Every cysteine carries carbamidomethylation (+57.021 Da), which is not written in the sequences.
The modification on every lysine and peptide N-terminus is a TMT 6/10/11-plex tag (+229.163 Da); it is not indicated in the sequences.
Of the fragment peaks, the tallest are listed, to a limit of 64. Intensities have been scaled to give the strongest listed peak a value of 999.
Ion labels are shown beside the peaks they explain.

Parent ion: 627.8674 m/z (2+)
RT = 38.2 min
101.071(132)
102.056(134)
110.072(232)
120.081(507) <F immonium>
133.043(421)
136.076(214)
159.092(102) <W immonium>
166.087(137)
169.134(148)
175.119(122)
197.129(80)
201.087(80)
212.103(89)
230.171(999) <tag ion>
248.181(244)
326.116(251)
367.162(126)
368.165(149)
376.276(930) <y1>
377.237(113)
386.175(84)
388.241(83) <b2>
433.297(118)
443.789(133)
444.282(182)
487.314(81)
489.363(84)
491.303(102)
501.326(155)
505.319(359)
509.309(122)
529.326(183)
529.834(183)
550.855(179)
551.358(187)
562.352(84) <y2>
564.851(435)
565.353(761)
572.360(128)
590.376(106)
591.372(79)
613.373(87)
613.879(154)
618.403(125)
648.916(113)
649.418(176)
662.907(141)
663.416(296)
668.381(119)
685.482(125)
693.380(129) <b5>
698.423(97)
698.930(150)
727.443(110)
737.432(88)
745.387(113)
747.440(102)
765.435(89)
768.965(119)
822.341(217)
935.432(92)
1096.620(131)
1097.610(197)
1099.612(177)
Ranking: {"SASFAWK": "85%"}
Modifications: only the fixed ones; Molecular formula: C54[13C]8H93N11[15N]2O14; Intensity explained: 23%; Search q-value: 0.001; Taxon: Rattus norvegicus; Observed mass: 1253.720 Da; Order taken from the database: S1-A2, S3-A5

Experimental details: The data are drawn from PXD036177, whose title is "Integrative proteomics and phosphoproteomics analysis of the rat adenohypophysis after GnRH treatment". Origin (species): Rattus norvegicus. The sample: material: adenohypophysis; multiplexed conditions: negative control and GnRH (gonadorelin) treated. Protease for the digest: trypsin. For these measurements the instrument was Q Exactive HF and fragmentation was done by HCD.